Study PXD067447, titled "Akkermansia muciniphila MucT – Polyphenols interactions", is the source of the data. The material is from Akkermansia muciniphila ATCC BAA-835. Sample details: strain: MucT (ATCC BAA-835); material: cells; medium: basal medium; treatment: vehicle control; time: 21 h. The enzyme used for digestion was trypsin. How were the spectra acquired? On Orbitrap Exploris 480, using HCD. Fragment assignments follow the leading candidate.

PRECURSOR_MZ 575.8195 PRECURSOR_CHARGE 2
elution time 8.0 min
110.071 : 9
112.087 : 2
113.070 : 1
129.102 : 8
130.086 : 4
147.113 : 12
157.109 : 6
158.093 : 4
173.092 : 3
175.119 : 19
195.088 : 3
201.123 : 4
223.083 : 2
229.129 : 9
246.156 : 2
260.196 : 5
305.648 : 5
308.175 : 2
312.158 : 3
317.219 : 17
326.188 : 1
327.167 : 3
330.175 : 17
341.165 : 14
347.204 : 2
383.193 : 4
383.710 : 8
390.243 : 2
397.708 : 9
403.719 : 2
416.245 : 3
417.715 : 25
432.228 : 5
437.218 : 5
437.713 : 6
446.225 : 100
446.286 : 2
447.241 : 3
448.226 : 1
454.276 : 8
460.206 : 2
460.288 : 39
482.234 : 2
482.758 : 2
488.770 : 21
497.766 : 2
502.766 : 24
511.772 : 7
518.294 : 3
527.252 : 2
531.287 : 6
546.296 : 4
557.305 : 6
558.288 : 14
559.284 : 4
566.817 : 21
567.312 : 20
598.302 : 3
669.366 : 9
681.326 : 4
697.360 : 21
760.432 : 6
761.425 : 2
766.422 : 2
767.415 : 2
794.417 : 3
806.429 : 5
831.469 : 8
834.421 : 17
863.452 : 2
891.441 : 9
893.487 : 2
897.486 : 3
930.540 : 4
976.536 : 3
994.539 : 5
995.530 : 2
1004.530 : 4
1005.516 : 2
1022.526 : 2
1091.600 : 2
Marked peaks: 110.071 Imm-H; 112.087 Imm-R-NH3; 129.102 y1-H2O; 130.086 y1-NH3; 147.113 y1; 195.088 internal HG; 260.196 y2; 317.219 y3; 417.715 b8++; 437.218 b9-H2O++; 437.713 b9-NH3++; 446.225 b9++; 454.276 y4; 488.770 y10-H2O++; 497.766 y10++; 502.766 b10++; 527.252 b5; 566.817 parent-H2O++; 567.312 parent-NH3++; 669.366 a7; 697.360 b7; 806.429 a8; 834.421 b8; 863.452 a9; 891.441 b9; 897.486 y9; 976.536 a10; 994.539 y10; 1004.530 b10
Possible peptides:
* RPGSEAVHGIK (99%)
PTMs: none | Calculated mass: 1149.6255 Da | Mass error: -0.9 ppm | Explained intensity: 58% | Bonds covered: 7 of 10 | Source protein: Meso-diaminopimelate D-dehydrogenase (Amuc_0581, B2UPE1) | Species: Akkermansia muciniphila | Precursor neutral mass: 1149.624 Da | Order not shown by the fragments: G3-E5, A6-V7